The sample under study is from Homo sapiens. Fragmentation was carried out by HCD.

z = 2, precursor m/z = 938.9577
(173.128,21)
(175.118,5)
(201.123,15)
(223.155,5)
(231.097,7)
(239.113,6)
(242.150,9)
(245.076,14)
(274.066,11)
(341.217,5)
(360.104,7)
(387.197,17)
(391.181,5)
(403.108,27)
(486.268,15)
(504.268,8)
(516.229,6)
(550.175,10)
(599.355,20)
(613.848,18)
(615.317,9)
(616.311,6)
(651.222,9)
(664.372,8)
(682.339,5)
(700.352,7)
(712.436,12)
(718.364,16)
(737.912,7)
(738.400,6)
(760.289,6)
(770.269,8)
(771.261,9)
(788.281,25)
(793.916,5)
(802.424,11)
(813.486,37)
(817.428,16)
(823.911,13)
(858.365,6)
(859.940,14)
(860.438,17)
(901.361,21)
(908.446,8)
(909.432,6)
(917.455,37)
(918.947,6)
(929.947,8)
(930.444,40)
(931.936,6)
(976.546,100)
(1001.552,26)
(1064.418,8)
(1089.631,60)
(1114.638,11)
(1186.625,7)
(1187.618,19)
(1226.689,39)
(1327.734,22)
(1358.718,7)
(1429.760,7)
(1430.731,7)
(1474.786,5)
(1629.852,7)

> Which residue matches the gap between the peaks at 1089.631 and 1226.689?
The interval measures 137.058 and matches histidine (H), residue mass 137.059.

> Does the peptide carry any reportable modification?
Yes, carbamylation on the N-terminus.

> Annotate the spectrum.
231.10 [y2 +PD] | 387.20 [y3 +R] | 486.27 [y4 +V] | 599.36 [y5 +I] | 712.44 [y6 +L] | 813.49 [y7 +T] | 976.55 [y8 +Y] | 1089.63 [y9 +L] | 1226.69 [y10 +H] | 613.85 [y10^2] | 1327.73 [y11 +T] | 664.37 [y11^2] | 1474.79 [y12 +F] | 737.91 [y12^2] | 802.42 [y13^2 +E] | 859.94 [y14^2 +D] | 274.07 [b2 +(carb)-DD] | 403.11 [b3 +E] | 550.18 [b4 +F] | 651.22 [b5 +T] | 788.28 [b6 +H] | 901.36 [b7 +L] | 1064.42 [b8 +Y] | 823.91 [b13^2] | 793.92 [y13-NH3^2] | 770.27 [b6-H2O] | 760.29 [a6] | 929.95 [precursor-H2O^2] | 930.44 [precursor-NH3^2] | 239.11 [TH internal] | 245.08 [DE internal] | 860.44 [y14^2 isotope]

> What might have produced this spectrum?
(carb)-DDEFTHLYTLIVRPD (confidence 0.99)

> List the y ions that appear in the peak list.
y2, y3, y4, y5, y6, y7, y8, y9, y10, y11, y12, y13 and y14.

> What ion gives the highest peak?
That's y8 at m/z 976.546, in other words the last 8 residues (YTLIVRPD), charge 1+.